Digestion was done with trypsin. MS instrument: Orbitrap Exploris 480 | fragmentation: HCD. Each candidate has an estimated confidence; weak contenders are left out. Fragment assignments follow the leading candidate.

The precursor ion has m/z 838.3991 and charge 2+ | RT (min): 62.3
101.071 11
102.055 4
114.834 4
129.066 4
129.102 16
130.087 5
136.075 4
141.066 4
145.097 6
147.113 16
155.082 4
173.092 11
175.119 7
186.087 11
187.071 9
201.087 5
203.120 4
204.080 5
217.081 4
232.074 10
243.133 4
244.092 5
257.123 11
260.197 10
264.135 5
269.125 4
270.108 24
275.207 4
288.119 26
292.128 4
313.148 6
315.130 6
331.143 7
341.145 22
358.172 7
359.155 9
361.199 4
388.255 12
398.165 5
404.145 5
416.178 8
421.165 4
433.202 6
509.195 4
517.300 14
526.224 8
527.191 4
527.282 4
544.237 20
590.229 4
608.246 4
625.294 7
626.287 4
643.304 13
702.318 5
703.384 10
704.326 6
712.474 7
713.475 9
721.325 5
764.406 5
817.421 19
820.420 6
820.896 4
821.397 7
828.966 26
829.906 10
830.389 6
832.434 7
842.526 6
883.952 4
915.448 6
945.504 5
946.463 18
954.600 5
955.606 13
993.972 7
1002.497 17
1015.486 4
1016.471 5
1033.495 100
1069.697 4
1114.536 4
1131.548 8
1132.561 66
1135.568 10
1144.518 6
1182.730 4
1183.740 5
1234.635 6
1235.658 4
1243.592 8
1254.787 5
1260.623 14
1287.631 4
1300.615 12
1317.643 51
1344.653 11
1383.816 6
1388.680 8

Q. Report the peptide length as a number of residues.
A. It contains 15 residues.

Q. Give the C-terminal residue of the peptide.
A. K, that is, lysine.

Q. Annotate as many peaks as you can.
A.
147.113	y1
260.197	y2
388.255	y3
517.300	y4
703.384	y5
817.421	y6
946.463	y7
1033.495	y8
1132.561	y9
1260.623	y10
1317.643	y11
1388.680	y12
187.071	b2
288.119	b3
359.155	b4
416.178	b5
544.237	b6
643.304	b7
129.102	y1-H2O
130.087	y1-NH3
1015.486	y8-H2O
1016.471	y8-NH3
1243.592	y10-NH3
1300.615	y11-NH3
270.108	b3-H2O
341.145	b4-H2O
398.165	b5-H2O
526.224	b6-H2O
625.294	b7-H2O
129.066	internal AG
145.097	internal TA-CO
155.082	internal TA-H2O
173.092	internal TA
186.087	internal GQ
217.081	internal DT
244.092	internal EN
257.123	internal AGQ
358.172	internal TAGQ
101.071	immonium Q
102.055	immonium E

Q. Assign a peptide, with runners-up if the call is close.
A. ADTAGQVSENWEQLK
How sure: 99%

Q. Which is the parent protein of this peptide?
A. Nucleoside triphosphate pyrophosphohydrolase (HMPREF2531_04063, A0A139KY83, Bacteroides intestinalis), residues 110 to 124 (shared; other genes: 3).

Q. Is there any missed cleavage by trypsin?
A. Zero missed sites.

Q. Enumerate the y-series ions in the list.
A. y1, y2, y3, y4, y5, y6, y7, y8, y9, y10, y11 and y12.